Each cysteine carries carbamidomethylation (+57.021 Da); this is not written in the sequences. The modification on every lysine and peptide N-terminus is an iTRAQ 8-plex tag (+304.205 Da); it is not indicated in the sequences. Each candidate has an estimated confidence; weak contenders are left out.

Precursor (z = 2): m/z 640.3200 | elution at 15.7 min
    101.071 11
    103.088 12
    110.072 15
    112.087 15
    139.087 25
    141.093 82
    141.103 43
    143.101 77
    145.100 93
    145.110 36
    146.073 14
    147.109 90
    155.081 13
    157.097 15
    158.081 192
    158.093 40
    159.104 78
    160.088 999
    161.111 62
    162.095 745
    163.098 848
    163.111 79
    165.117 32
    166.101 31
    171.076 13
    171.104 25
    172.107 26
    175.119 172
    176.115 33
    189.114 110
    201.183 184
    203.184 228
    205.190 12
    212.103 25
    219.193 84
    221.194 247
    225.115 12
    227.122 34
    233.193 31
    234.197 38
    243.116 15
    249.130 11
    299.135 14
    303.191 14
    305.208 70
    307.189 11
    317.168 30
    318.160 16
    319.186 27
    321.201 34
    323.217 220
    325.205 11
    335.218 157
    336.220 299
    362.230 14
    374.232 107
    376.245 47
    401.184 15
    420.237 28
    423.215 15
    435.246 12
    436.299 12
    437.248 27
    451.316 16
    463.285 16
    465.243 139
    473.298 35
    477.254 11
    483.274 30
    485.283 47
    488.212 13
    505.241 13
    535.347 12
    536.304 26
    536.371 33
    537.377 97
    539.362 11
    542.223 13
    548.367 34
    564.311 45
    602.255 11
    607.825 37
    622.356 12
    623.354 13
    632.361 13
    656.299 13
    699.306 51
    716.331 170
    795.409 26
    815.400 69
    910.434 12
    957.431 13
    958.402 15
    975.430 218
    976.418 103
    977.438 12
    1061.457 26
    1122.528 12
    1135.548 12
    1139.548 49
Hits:
- CVPNSNER (very likely)
Mods: only the fixed ones | Formula: C44[13C]7H86N17[15N]O18S | Precursor mass error: -3.0 ppm | Matched intensity: 10% | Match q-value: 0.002 | Measured neutral mass: 1278.625 Da
Annotated peaks:
- y1, 175.12
- y4, 505.24
- y6, 716.33
- y7, 815.40
- b1, 465.24
- b2, 564.31
- y1-NH3, 158.09
- y4-NH3, 488.21
- y5-NH3, 602.26
- y6-NH3, 699.31
- a1, 437.25
- immonium R-NH3, 112.09

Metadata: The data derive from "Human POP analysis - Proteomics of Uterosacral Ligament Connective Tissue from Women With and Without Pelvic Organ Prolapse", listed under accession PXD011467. The analysed material came from Homo sapiens. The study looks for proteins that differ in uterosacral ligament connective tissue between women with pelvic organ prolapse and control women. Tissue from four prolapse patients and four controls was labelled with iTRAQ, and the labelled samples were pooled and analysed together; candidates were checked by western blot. The digestion used trypsin. Acquired on Q Exactive.